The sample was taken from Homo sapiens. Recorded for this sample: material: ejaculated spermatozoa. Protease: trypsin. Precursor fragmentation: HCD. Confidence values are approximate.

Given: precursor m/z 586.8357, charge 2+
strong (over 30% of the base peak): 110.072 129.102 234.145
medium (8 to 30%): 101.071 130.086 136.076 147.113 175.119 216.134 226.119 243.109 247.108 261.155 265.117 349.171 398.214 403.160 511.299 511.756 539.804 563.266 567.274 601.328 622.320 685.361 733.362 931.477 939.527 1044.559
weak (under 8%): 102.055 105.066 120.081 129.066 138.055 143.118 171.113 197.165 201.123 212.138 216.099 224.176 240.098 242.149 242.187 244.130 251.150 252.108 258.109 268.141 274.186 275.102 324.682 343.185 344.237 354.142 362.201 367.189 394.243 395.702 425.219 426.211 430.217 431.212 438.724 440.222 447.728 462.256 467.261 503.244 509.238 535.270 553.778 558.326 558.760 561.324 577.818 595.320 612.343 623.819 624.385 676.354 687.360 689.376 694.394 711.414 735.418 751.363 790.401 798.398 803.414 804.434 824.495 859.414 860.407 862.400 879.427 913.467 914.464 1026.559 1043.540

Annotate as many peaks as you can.
y1 147.113 | y2 234.145 | y3 349.171 | y4 462.256 | y5 561.324 | y6 689.376 | y7 803.414 | y8 931.477 | y9 1044.559 | b2 242.187 | b5 612.343 | b6 711.414 | b7 824.495 | b8 939.527 | b9 1026.559 | y1-18 129.102 | y1-17 130.086 | y2-18 216.134 | y8-18 913.467 | y8-17 914.464 | b2-18 224.176 | b4-17 467.261 | b5-17 595.320 | b6-17 694.394 | Imm-Q 101.071

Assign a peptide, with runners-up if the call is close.
KLQNQVLDSK
Confidence in the match: 99%

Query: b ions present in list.
b2, b5, b6, b7, b8 and b9.